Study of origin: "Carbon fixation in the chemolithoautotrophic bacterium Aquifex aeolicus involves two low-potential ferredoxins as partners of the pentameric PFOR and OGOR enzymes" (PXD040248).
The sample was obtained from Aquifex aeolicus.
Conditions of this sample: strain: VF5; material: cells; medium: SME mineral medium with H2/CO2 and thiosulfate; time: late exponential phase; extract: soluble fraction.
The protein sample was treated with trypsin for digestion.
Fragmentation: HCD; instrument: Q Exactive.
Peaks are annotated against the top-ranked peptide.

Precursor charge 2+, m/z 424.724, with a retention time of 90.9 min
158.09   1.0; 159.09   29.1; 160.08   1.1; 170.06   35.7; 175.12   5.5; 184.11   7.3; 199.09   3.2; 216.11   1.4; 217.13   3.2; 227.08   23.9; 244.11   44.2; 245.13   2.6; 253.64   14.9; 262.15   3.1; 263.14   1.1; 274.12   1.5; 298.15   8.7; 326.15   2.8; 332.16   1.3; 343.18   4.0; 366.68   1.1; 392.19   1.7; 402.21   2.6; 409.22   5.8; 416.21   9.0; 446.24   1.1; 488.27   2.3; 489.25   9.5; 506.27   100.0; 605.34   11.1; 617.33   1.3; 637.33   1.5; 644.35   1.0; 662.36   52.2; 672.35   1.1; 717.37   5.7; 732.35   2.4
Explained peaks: 175.12 is y1 +R; 262.15 is y2 +S; 409.22 is y3 +F; 506.27 is y4 +P; 253.64 is y4²⁺; 605.34 is y5 +V; 662.36 is y6 +G; 244.11 is b2 +WG; 343.18 is b3 +V; 158.09 is y1-NH3; 392.19 is y3-NH3; 488.27 is y4-H2O; 489.25 is y4-NH3; 644.35 is y6-H2O; 216.11 is a2; 416.21 is parent-NH3²⁺; 217.13 is int. PF-CO; 245.13 is int. PF; 332.16 is int. PFS; 159.09 is immonium W
Call: WGVPFSR
Posterior probability: 99%
Chemical formula: C41H57N11O9
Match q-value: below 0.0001
Protein: succinate dehydrogenase (ENJ61_02525, A0A7C5Q905)
Location: 102-108
Protein's organism: Aquifex aeolicus
Neutral mass: 847.433 Da
Stretches of unproven order: none